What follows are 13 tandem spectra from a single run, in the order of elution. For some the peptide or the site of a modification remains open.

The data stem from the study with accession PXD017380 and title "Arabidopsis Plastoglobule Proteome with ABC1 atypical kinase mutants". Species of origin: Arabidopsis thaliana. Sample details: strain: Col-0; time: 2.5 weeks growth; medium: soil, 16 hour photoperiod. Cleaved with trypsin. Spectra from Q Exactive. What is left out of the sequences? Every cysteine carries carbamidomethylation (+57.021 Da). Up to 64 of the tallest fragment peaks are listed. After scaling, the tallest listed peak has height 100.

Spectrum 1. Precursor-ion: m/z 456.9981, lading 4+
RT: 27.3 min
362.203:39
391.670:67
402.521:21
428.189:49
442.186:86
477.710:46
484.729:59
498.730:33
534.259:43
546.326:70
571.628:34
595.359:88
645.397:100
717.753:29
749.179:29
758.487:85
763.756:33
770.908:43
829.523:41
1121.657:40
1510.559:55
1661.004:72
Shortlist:
- LTAYHESGHAIVALNTK, 90%
Assigned peaks:
ion	m/z
y6	645.397
y7	758.487
y5	546.326
b10^2	534.259
y8	829.523
y3	362.203
b9^2	498.730

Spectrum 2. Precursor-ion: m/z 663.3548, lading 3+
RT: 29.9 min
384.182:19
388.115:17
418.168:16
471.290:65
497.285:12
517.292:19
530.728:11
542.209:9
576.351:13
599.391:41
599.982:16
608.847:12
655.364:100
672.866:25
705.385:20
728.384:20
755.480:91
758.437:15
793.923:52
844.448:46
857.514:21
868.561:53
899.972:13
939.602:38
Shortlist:
- ATQTIEEM[Oxidation]EALGVKPNIK, 90%
Assigned peaks:
ion	m/z
y7	755.480
y4	471.290
y8	868.561
y14^2	793.923
y15^2	844.448
y5	599.391
y9	939.602
y12^2	672.866
y13-18^2	728.384
b4-18	384.182
y16-17^2	899.972

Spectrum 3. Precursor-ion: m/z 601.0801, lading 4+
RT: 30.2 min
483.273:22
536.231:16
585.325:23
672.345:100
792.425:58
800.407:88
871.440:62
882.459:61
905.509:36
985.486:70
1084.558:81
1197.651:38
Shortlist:
- LEAVPKPGDSPIIVNAQSSSVHR, 90%
Assigned peaks:
ion	m/z
y6	672.345
y7	800.407
y10	1084.558
y9	985.486
y8	871.440
y17^2	882.459
y11	1197.651

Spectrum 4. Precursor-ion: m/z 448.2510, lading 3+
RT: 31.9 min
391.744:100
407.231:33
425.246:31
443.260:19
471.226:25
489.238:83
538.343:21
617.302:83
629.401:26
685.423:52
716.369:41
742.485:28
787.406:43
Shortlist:
- EVITLAVQQGER, 90%
Assigned peaks:
ion	m/z
y4	489.238
y5	617.302
y7	787.406
y6	716.369
b4-18	425.246
y4-18	471.226

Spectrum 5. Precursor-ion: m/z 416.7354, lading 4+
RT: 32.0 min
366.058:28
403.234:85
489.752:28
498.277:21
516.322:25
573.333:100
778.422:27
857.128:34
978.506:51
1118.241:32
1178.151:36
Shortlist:
- KHALEQAEALGIDIR, 90%
Assigned peaks:
ion	m/z
y5	573.333
y3	403.234
b9	978.506
b9^2	489.752
b7	778.422
y4	516.322

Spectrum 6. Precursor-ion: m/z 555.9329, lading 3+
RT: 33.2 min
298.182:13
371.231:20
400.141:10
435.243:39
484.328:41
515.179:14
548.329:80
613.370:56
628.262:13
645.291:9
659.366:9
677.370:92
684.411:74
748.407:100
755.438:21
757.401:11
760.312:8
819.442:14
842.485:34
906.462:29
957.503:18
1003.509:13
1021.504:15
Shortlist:
- GSDSANLDSAAEIM[Oxidation]IR, 90%
Assigned peaks:
ion	m/z
y6	748.407
y5	677.370
y4	548.329
y6-64	684.411
y5-64	613.370
y4-64	484.328
y3	435.243
y8	906.462
y9-64	957.503
y9	1021.504
b6-17	515.179
y7	819.442
b7-17	628.262
y9-18	1003.509
b5-18	400.141
b7	645.291
y5-18	659.366
b8	760.312

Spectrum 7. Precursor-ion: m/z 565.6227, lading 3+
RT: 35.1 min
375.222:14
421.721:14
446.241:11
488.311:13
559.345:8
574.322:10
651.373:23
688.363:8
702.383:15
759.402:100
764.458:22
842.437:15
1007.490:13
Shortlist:
- FLNALETM[Oxidation]GGADQLAK, 90%
Assigned peaks:
ion	m/z
y8	759.402
y9-64	842.437
y7	702.383
y10	1007.490
b4	446.241
y5	574.322
b6	688.363

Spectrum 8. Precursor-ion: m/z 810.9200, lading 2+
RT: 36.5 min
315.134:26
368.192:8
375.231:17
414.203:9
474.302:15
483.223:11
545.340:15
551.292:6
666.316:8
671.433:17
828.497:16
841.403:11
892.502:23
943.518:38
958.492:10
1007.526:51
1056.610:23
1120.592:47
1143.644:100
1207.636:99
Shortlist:
- EANVSLDSM[Oxidation]IAVSLR, 99%
Assigned peaks:
ion	m/z
y11-64	1143.644
y11	1207.636
y9	1007.526
y10	1120.592
y9-64	943.518
b3	315.134
y10-64	1056.610
y8	892.502
y3	375.231
y8-64	828.497
y5	545.340
y4	474.302
b5-18	483.223
b4	414.203

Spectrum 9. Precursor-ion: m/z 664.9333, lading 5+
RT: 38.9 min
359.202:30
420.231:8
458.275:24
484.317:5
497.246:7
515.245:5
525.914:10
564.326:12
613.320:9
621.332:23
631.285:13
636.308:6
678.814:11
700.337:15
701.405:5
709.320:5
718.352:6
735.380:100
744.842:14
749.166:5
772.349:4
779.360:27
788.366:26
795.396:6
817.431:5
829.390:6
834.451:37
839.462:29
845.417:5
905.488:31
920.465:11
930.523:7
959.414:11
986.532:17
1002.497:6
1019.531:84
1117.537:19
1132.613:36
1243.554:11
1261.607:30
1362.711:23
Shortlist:
- SAEYM[Oxidation]THAPLGSLNSVGGVATEINAVNYVSPR, 90%
Assigned peaks:
ion	m/z
y6	735.380
y9	1019.531
y7	834.451
y10	1132.613
y8	905.488
y3	359.202
b15-18^2	779.360
b15^2	788.366
y4	458.275
y5	621.332
y12	1362.711
b14^2	744.842
b12^2	631.285
b13-18^2	678.814
b12-18	1243.554
y6-17	718.352
y9-17	1002.497
b16-17^2	829.390
y7-17	817.431

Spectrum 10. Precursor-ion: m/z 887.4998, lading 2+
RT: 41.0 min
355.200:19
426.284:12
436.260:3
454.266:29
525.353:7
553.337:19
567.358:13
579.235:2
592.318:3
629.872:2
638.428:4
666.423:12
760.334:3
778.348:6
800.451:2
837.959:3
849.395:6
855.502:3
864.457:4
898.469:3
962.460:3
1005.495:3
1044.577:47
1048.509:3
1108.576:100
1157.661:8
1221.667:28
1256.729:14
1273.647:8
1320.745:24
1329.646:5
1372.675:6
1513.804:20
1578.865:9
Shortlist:
- VPTGVVIPFGSM[Oxidation]ELALK, 90%
Assigned peaks:
ion	m/z
y10	1108.576
y10-64	1044.577
b5	454.266
y11	1221.667
y12	1320.745
b6	553.337
b4	355.200
y12-64	1256.729
b7	666.423
y11-64	1157.661
y8	864.457
a7	638.428
b5-18	436.260
parent-64^2	855.502
y16^2	837.959
y8-64	800.451

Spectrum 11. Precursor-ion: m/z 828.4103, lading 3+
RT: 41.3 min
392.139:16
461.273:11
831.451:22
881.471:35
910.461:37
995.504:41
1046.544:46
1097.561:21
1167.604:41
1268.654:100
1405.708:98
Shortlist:
- FDETTTQGVVHTATNPFMLAFR, 90%
Assigned peaks:
ion	m/z
y11	1268.654
y12	1405.708
y19^2	1046.544
y8	995.504
y10	1167.604
y7	881.471
b3	392.139

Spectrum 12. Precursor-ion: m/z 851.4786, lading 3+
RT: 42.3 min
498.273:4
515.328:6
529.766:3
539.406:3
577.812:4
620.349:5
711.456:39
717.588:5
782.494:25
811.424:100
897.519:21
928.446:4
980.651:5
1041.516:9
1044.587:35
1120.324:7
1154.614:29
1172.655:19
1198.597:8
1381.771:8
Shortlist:
- IIKALGEAQDDILQFDAPVLINR, 90%
Assigned peaks:
ion	m/z
y6	711.456
y9	1044.587
b11	1154.614
y7	782.494
y8	897.519
y10	1172.655
y12-17	1381.771
y4	515.328
b11^2	577.812

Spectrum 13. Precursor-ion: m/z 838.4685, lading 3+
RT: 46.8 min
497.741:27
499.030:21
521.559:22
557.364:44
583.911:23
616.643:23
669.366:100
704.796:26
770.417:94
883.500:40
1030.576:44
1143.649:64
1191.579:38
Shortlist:
- GISM[Oxidation]SVAPLGAVSAILFITPSAPAAR, 60%
Assigned peaks:
ion	m/z
y7	669.366
y8	770.417
y11	1143.649
y10	1030.576
y9	883.500